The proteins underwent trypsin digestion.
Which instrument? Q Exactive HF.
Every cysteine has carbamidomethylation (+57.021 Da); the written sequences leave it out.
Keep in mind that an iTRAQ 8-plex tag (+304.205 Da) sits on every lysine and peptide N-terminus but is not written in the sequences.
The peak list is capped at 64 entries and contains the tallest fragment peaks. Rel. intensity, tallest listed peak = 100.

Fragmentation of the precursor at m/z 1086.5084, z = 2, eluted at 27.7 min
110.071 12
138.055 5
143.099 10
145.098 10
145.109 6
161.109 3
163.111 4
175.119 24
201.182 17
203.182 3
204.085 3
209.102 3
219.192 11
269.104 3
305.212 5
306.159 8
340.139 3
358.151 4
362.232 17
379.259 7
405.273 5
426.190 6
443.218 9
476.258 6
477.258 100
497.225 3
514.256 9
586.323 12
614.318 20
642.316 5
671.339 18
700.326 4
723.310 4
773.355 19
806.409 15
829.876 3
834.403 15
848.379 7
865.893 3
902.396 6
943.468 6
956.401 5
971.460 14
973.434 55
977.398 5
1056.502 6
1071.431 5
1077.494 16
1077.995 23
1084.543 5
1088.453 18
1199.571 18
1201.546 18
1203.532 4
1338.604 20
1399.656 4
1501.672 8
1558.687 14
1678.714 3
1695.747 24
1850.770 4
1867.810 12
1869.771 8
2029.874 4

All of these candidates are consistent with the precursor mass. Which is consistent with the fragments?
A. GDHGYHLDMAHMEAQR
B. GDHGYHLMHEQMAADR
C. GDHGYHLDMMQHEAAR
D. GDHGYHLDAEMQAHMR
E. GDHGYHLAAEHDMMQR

(D)
Ion matches (b and y): 17 for A, 15 for B, 17 for C, 26 for D and 15 for E.

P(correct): 0.99
Ions assigned: y1 175.119 | y2 306.159 | y3 443.218 | y4 514.256 | y5 642.316 | y6 773.355 | y7 902.396 | y8 973.434 | y9 1088.453 | y10 1201.546 | y11 1338.604 | y12 1501.672 | y13 1558.687 | y14 1695.747 | y14(2+) 848.379 | b1 362.232 | b2 477.258 | b3 614.318 | b4 671.339 | b5 834.403 | b6 971.460 | b7 1084.543 | b8 1199.571 | b10 1399.656 | b10(2+) 700.326 | b12(2+) 829.876 | y3-NH3 426.190 | y4-NH3 497.225 | y8-NH3 956.401 | y9-NH3 1071.431 | y14-NH3 1678.714 | a3 586.323 | a5 806.409 | a6 943.468 | p-H2O(2+) 1077.494 | p-NH3(2+) 1077.995 | internal AH 209.102 | internal HM 269.104 | internal HGY 358.151 | Imm-H 110.071 | intact tag 305.212